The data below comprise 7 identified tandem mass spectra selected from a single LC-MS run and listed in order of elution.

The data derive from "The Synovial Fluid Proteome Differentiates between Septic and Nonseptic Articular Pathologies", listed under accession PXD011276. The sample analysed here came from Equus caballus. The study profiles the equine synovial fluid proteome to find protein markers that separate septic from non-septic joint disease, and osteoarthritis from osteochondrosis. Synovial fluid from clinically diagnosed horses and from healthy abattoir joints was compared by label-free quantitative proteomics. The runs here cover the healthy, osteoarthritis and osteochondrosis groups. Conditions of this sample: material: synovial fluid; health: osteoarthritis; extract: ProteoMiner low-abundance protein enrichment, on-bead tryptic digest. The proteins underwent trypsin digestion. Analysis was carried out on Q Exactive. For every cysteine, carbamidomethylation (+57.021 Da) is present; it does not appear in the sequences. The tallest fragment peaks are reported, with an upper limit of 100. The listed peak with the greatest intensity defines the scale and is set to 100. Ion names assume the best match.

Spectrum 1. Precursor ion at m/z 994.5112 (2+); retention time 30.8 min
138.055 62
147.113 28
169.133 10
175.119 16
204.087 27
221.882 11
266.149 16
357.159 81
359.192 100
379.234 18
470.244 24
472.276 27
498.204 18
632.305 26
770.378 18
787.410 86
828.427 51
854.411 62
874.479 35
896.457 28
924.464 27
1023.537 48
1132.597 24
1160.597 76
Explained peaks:
* 147.11 = y1 +K
* 359.19 = y3 +PD
* 472.28 = y4 +L
* 632.31 = y5 +C
* 828.43 = y7 +PV
* 787.41 = b7
* 924.46 = b8 +H
* 1023.54 = b9 +V
* 1160.60 = b10 +H
* 770.38 = b7-NH3
* 1132.60 = a10
* 357.16 = internal PVC
* 470.24 = internal PVCL
Proposed sequence: RPIAFSDHVHPVCLPDK, 0.99
Protein's organism: Equus caballus

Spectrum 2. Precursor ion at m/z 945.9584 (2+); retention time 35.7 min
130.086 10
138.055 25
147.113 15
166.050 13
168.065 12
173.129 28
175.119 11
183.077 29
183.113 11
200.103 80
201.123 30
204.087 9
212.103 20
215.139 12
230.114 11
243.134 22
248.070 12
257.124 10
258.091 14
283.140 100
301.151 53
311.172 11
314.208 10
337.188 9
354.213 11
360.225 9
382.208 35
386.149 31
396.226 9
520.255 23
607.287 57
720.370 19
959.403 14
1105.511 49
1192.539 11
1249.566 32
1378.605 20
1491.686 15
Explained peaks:
* 147.11 = y1 +K
* 360.23 = y3 +NV
* 520.26 = y4 +C
* 607.29 = y5 +S
* 720.37 = y6 +L
* 1105.51 = y9 +PCQ
* 1192.54 = y10 +S
* 1249.57 = y11 +G
* 1378.61 = y12 +E
* 1491.69 = y13 +L
* 200.10 = b2 +AQ
* 301.15 = b3 +T
* 130.09 = y1-NH3
* 183.08 = b2-NH3
* 283.14 = b3-H2O
* 382.21 = b4-H2O
* 173.13 = internal TV-CO
* 183.11 = internal TV-H2O
* 201.12 = internal TV
* 212.10 = internal QT-H2O
* 215.14 = internal LE-CO
* 230.11 = internal QT
* 243.13 = internal LE
* 248.07 = internal SC
* 258.09 = internal PC
* 314.21 = internal TVL
* 386.15 = internal PCQ
Proposed sequence: AQTVLEGSPCQLSCNVK, 0.99
Protein's organism: Equus caballus

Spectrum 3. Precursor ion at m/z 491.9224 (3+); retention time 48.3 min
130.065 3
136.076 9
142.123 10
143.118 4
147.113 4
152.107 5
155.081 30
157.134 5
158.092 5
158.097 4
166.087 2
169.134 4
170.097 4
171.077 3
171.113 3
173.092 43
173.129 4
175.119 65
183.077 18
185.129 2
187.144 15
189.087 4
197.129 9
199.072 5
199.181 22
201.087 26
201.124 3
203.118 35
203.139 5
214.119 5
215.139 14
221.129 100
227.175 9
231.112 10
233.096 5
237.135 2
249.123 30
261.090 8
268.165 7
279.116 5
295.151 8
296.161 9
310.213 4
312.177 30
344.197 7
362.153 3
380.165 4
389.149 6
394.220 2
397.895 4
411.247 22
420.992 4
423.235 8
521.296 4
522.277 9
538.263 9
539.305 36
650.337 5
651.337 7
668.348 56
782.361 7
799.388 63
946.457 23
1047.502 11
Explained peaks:
* 175.12 = y1 +R
* 312.18 = y2 +H
* 411.25 = y3 +V
* 539.31 = y4 +Q
* 668.35 = y5 +E
* 799.39 = y6 +M
* 946.46 = y7 +F
* 1047.50 = y8 +T
* 201.09 = b2 +EA
* 158.09 = y1-NH3
* 295.15 = y2-NH3
* 394.22 = y3-NH3
* 521.30 = y4-H2O
* 522.28 = y4-NH3
* 650.34 = y5-H2O
* 782.36 = y6-NH3
* 183.08 = b2-H2O
* 296.16 = b3-H2O
* 173.09 = a2
* 157.13 = internal AL-CO
* 185.13 = internal AL
* 187.14 = internal LT-CO
* 197.13 = internal LT-H2O
* 199.18 = internal LL-CO
* 215.14 = internal LT
* 221.13 = internal TF-CO
* 227.18 = internal LL
* 231.11 = internal TF-H2O
* 233.10 = internal ME-CO
* 237.14 = internal VH
* 249.12 = internal TF
* 261.09 = internal ME
* 279.12 = internal FM
* 362.15 = internal TFM-H2O
* 380.17 = internal TFM
* 389.15 = internal MEQ
Proposed sequence: EALLTFMEQVHR, 0.99
Protein's organism: Equus caballus

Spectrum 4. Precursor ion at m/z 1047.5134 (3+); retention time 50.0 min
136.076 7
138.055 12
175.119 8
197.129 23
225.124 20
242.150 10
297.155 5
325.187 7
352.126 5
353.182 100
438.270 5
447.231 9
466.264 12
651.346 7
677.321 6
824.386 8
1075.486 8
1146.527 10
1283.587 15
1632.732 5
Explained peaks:
* 175.12 = y1 +R
* 447.23 = y5
* 677.32 = y7 +TE
* 824.39 = y8 +F
* 1075.49 = y10 +NH
* 1146.53 = y11 +A
* 1283.59 = y12 +H
* 225.12 = b2 +(pyro)-QL
* 353.18 = b3 +Q
* 466.26 = b4 +L
* 651.35 = b6 +QG
* 197.13 = a2
* 325.19 = a3
* 438.27 = a4
* 242.15 = internal LQ
* 136.08 = Y immonium
Proposed sequence: (pyro)-QLQLQGGSGLNTGSALSYVHANHFTEAGGSR, 0.90
Protein's organism: Equus caballus

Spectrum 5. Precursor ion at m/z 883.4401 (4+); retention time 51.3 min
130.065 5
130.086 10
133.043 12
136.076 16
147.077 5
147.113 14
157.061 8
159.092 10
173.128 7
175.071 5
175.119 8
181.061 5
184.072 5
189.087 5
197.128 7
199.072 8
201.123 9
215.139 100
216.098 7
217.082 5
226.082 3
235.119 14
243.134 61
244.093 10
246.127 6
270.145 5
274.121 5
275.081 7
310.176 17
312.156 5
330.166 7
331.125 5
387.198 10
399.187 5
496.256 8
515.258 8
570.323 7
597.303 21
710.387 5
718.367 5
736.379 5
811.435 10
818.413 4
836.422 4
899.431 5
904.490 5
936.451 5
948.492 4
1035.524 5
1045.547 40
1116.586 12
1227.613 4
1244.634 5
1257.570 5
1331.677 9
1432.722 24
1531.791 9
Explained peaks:
* 147.11 = y1 +K
* 310.18 = y2 +Y
* 496.26 = y3 +W
* 597.30 = y4 +T
* 710.39 = y5 +I
* 811.44 = y6 +T
* 948.49 = y7 +H
* 1045.55 = y8 +P
* 1116.59 = y9 +A
* 1244.63 = y10 +Q
* 1331.68 = y11 +S
* 1432.72 = y12 +T
* 1531.79 = y13 +V
* 243.13 = b2 +IE
* 330.17 = b3 +S
* 130.09 = y1-NH3
* 147.08 = y2-NH3++
* 1227.61 = y10-NH3
* 312.16 = b3-H2O
* 399.19 = b4-H2O
* 215.14 = a2
* 157.06 = internal SS-H2O
* 173.13 = internal SL-CO
* 175.07 = internal SS
* 189.09 = internal TS
* 199.07 = internal ES-H2O
* 201.12 = internal SL
* 216.10 = internal SQ
* 217.08 = internal ES
* 235.12 = internal PH
* 246.13 = internal CL-CO
* 274.12 = internal CL
* 275.08 = internal NC
* 736.38 = internal PHTITW
* 133.04 = C(cam) immonium
* 136.08 = Y immonium
* 159.09 = W immonium
Proposed sequence: IESSSSSLANGHTLDLNCLVTSQAPHTITWYK, 0.90
Protein's organism: Equus caballus

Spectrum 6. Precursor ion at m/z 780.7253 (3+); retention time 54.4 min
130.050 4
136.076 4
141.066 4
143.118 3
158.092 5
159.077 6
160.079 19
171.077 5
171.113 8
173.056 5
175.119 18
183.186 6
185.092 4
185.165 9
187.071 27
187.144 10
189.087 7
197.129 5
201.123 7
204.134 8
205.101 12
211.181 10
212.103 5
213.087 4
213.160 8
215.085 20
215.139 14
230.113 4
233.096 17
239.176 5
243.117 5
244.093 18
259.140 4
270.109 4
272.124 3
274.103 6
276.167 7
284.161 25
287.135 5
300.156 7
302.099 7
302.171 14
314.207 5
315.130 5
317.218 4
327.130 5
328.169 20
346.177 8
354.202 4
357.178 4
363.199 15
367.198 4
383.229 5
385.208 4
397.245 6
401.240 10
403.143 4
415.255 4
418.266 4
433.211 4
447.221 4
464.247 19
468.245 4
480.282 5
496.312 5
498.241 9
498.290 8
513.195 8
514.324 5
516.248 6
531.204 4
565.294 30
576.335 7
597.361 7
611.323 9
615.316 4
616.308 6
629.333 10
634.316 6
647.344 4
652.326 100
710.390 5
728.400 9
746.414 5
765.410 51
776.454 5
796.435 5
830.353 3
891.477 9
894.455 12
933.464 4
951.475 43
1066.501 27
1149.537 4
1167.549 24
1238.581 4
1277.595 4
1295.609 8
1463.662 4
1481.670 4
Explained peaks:
* 175.12 = y1 +R
* 276.17 = y2 +T
* 363.20 = y3 +S
* 464.25 = y4 +T
* 565.29 = y5 +T
* 652.33 = y6 +S
* 765.41 = y7 +I
* 894.46 = y8 +E
* 951.48 = y9 +G
* 1066.50 = y10 +D
* 1167.55 = y11 +T
* 1238.58 = y12 +A
* 1295.61 = y13 +G
* 1481.67 = y15 +GE
* 233.10 = b2 +MT
* 346.18 = b3 +I
* 433.21 = b4 +S
* 647.34 = b6 +TL
* 746.41 = b7 +V
* 158.09 = y1-NH3
* 259.14 = y2-NH3
* 447.22 = y4-NH3
* 634.32 = y6-H2O
* 933.46 = y9-H2O
* 1149.54 = y11-H2O
* 1277.60 = y13-H2O
* 1463.66 = y15-H2O
* 215.09 = b2-H2O
* 328.17 = b3-H2O
* 516.25 = b5-H2O
* 629.33 = b6-H2O
* 728.40 = b7-H2O
* 205.10 = a2
* 143.12 = internal LG-CO
* 159.08 = internal GE-CO
* 171.08 = internal ST-H2O
* 171.11 = internal LG
* 173.06 = internal DG
* 185.17 = internal LV-CO
* 187.07 = internal GE
* 187.14 = internal TI-CO
* 189.09 = internal ST
* 197.13 = internal TI-H2O
* 201.12 = internal IS
* 212.10 = internal GAT-H2O
* 213.16 = internal LV
* 215.14 = internal TI
* 230.11 = internal GAT
* 244.09 = internal GEG
* 274.10 = internal TDG
* 284.16 = internal TIS-H2O
* 300.16 = internal LGE
* 302.10 = internal DGE
* 302.17 = internal TIS
* 314.21 = internal TLV
* 315.13 = internal GEGA
* 357.18 = internal LGEG
* 401.24 = internal STLV
* 415.26 = internal ISTL
Proposed sequence: MTISTLVLGEGATDGEISTTSTR, 0.99
Protein's organism: Equus caballus

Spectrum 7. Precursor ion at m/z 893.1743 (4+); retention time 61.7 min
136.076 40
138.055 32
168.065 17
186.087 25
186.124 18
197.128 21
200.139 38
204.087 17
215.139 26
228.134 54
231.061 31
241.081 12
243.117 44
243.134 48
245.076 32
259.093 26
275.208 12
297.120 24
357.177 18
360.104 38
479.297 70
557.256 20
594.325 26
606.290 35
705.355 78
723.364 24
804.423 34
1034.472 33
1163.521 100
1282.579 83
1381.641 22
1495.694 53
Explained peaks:
* 275.21 = y2 +KK
* 479.30 = y4 +GF
* 594.33 = y5 +D
* 723.36 = y6 +E
* 1282.58 = y11
* 1381.64 = y12 +V
* 1495.69 = y13 +N
* 200.14 = b2 +KA
* 606.29 = b5 +DYQ
* 705.36 = b6 +V
* 804.42 = b7 +V
* 1034.47 = b9 +DD
* 1163.52 = b10 +E
* 186.09 = internal AN
* 215.14 = internal EI-CO
* 228.13 = internal QV
* 231.06 = internal DD
* 241.08 = internal EE-H2O
* 243.13 = internal EI
* 245.08 = internal DE
* 259.09 = internal EE
* 357.18 = internal NLE
* 360.10 = internal DDE
* 136.08 = Y immonium
Proposed sequence: KADYQVVDDEIEANLEEINVSEDDIEDGFKK, 0.90
Protein's organism: Equus caballus